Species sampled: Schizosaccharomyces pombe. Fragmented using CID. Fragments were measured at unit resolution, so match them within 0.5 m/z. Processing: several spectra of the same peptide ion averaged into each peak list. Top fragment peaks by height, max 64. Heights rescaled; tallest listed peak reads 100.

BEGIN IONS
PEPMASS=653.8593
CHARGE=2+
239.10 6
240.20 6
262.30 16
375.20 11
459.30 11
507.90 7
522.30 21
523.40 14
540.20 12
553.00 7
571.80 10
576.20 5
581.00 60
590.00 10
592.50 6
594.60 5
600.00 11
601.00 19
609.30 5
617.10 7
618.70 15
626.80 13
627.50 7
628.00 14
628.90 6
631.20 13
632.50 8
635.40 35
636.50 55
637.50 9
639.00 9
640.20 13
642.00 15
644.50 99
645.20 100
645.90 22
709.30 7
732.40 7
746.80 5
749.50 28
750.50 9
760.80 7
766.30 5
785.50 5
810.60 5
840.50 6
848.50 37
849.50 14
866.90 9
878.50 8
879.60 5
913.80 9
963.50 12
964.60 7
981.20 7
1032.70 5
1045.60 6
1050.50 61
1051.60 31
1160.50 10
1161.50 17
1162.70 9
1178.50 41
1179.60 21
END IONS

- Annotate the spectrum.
  375.20	y3 +LSR
522.30	y4 +F
635.40	y5 +L
749.50	y6 +N
848.50	y7 +V
963.50	y8 +D
1050.50	y9 +S
1178.50	y10 +Q
590.00	y10^2+
459.30	b4
785.50	b7 +VNL
1045.60	b9 +FL
732.40	y6-NH3
1161.50	y10-NH3
581.00	y10-H2O^2+
239.10	b2-H2O
540.20	b5-H2O
645.20	precursor-H2O^2+
750.50	y6 isotope
849.50	y7 isotope
964.60	y8 isotope
1051.60	y9 isotope
1162.70	y10-NH3 isotope
1179.60	y10 isotope

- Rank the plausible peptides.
  1. KQSDVNLFLSR: 99%

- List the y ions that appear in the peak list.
  y3, y4, y5, y6, y7, y8, y9 and y10.

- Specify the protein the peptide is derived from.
  Large ribosomal subunit protein eL15A (rpl15, O74895), residues 14 to 24 (not unique: other genes encoding it, 1).

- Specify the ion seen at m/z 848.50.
  The signal at m/z 848.50 is annotated y7: the last 7 residues (VNLFLSR), charge 1+.